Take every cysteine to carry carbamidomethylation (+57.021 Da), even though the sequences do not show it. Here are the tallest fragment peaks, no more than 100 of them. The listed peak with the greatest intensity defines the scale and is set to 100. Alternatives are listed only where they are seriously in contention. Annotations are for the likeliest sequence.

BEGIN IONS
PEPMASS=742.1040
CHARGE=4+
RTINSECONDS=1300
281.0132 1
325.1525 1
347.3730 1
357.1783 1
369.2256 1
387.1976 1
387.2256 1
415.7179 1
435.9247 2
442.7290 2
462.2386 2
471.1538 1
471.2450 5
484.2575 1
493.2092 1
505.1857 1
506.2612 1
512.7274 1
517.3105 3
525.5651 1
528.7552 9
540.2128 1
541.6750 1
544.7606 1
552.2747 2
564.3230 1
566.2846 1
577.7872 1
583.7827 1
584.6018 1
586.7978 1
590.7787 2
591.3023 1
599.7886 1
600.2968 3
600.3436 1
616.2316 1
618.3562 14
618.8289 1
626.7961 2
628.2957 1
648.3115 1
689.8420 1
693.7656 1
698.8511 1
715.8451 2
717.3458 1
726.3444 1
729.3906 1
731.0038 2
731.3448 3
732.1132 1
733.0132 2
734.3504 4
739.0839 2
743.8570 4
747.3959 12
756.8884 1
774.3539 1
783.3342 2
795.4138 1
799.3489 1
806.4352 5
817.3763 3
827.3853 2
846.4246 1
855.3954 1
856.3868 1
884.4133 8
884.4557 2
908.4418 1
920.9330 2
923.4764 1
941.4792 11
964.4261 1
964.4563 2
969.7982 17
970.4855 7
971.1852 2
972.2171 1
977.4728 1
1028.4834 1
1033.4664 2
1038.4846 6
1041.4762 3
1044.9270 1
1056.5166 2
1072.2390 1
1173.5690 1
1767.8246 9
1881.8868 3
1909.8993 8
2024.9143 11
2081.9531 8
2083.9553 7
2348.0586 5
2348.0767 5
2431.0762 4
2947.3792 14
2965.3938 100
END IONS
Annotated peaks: 517.3105 is y5, 618.3562 is y6, 747.3959 is y7, 884.4557 is y8, 442.7290 is y8^2, 941.4792 is y9, 471.2450 is y9^2, 817.3763 is b7, 827.3853 is b15^2, 2024.9143 is b19, 2081.9531 is b20, 1041.4762 is b20^2, 2348.0586 is b22, 387.1976 is y4-NH3, 600.3436 is y6-H2O, 729.3906 is y7-H2O, 923.4764 is y9-H2O, 462.2386 is y9-H2O^2, 1038.4846 is y10-NH3, 590.7787 is y12-NH3^2, 648.3115 is y13-NH3^2, 799.3489 is b7-H2O, 726.3444 is b13-NH3^2, 2431.0762 is b23-H2O, 2965.3938 is prec
Proposed sequence: [+42.0106]-SM[+15.9949]NNVGRPTRPEAANDAANGHETLTGAR, probability 90%
Modifications: acetylation on the N-terminus and oxidation on M2 | Chemical formula: C118H193N43O45S | Monoisotopic mass: 2964.3856 Da | Mass error: +0.4 ppm | Backbone bonds with an ion: 7 of 27 | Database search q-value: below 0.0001 | Source protein: Probable glycine dehydrogenase (decarboxylating) subunit 2 (gcvPB, A0A0H3CCC5)

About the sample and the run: The sample analysed here came from Caulobacter vibrioides NA1000. The proteins had been digested by trypsin. For these measurements the instrument was timsTOF Pro.